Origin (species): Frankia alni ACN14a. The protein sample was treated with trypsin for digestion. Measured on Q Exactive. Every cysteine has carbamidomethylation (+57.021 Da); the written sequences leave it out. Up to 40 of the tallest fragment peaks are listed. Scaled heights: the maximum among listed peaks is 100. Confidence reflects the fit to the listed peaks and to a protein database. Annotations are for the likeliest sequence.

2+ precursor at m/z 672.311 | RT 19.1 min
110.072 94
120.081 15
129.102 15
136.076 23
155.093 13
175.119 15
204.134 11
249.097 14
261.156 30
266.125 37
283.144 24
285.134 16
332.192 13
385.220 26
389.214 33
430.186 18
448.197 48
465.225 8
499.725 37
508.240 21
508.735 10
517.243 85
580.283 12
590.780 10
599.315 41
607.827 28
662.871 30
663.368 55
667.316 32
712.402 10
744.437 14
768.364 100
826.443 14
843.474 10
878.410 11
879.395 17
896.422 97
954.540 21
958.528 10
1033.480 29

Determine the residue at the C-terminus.
Arginine, written R.

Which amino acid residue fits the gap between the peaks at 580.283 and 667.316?
The gap amounts to 87.033; the matching residue is serine (S) at residue mass 87.032.

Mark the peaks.
110.072 = imm H, 120.081 = imm F, 136.076 = imm Y, 175.119 = y1, 266.125 = int HQ, 283.144 = a2, 285.134 = int FH, 430.186 = b3-H2O, 448.197 = b3, 508.240 = y9-H2O^2, 508.735 = y9-NH3^2, 517.243 = y9^2, 580.283 = y5, 590.780 = y10^2, 667.316 = y6, 768.364 = y7, 878.410 = y8-H2O, 879.395 = y8-NH3, 896.422 = y8, 1033.480 = y9

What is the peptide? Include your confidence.
1. YFHQTSGSNFR (confidence 0.99)
Further peaks fit a co-eluting peptide: RIDVDLNKGAGGK, 2+, precursor 671.88. Ions: 204.134 = y2, 261.156 = y3, 332.192 = y4, 385.220 = b3, 389.214 = y5, 599.315 = b5, 712.402 = b6, 744.437 = y8, 826.443 = b7, 954.540 = b8, 958.528 = y10